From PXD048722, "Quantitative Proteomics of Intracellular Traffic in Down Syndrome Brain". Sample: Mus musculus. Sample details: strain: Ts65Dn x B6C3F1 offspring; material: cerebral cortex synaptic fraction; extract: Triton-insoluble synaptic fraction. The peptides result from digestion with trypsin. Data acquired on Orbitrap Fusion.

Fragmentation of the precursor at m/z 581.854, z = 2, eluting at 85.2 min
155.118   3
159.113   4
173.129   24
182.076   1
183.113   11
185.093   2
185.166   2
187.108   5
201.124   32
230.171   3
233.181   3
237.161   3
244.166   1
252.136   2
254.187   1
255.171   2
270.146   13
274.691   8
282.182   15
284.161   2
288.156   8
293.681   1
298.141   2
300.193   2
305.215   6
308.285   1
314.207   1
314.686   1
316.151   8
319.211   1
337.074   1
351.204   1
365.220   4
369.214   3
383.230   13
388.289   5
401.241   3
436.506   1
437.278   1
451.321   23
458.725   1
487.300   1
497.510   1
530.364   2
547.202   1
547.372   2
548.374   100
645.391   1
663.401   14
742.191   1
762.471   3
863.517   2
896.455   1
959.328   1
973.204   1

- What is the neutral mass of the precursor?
  With 1.00728 as the proton mass, (m/z − 1.00728) × 2 = 1161.693 Da.

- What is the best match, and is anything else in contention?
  {"LSVTVDPK[+304.2071]": "very high, 99%"}

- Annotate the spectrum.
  [(548.374, "y2"), (201.124, "b2"), (173.129, "a2"), (451.321, "y1"), (282.182, "b3-H2O"), (663.401, "y3"), (383.230, "b4-H2O"), (270.146, "internal SVT-H2O"), (183.113, "b2-H2O"), (316.151, "internal TVD"), (288.156, "internal SVT"), (305.215, "cleaved tag"), (187.108, "internal SV"), (159.113, "internal SV-CO"), (401.241, "b4"), (762.471, "y4"), (863.517, "y5"), (300.193, "b3"), (298.141, "internal TVD-H2O"), (530.364, "y2-H2O"), (645.391, "y3-H2O")]

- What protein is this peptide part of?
  Vigilin (Hdlbp, Q8VDJ3), residues 1055 to 1062.

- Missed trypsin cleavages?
  No.